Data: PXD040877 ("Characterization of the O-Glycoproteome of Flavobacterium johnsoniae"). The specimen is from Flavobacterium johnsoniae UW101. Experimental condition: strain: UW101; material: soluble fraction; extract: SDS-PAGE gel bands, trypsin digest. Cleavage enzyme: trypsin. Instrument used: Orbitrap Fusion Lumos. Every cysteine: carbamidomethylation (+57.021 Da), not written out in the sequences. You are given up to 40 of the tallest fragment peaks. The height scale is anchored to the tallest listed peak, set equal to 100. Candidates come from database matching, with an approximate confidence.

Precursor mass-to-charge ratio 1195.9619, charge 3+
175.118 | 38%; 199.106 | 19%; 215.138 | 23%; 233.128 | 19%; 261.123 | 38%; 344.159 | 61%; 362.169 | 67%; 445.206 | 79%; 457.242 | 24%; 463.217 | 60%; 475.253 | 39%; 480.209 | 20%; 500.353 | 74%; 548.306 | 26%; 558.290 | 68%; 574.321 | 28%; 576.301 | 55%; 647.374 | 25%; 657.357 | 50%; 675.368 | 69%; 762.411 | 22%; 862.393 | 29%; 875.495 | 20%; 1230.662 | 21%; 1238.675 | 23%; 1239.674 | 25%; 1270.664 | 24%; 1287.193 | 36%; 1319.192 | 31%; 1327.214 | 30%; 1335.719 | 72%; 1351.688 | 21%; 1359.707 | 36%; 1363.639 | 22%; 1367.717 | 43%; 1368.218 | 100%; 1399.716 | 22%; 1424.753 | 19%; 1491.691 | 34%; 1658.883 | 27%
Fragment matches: 175.118: y1, 199.106: b2, 215.138: int(TI), 233.128: int(PY-CO), 261.123: int(PY), 344.159: b3-H2O, 362.169: b3, 445.206: b4-H2O, 463.217: b4, 475.253: int(PYTI), 500.353: y4, 548.306: a5, 558.290: b5-H2O, 574.321: int(PYTIV), 576.301: b5, 647.374: a6, 657.357: b6-H2O, 675.368: b6, 1367.717: y25-CH4SO(2+), 1368.218: y25-CH4SO(2+) iso1, 1399.716: y25(2+)
Match: TPYTIVIPPPNVTGVLHM[Oxidation]GHM[Oxidation]LNNTIQDVLIR (prob. 90%)
Formula: C160H261N43O46S2; Calculated mass: 3584.8847 Da; Precursor error: -5.8 ppm; Precursor neutral mass: 3584.864 Da; Order not shown by the fragments: T1-P2, P8-D28, V29-I31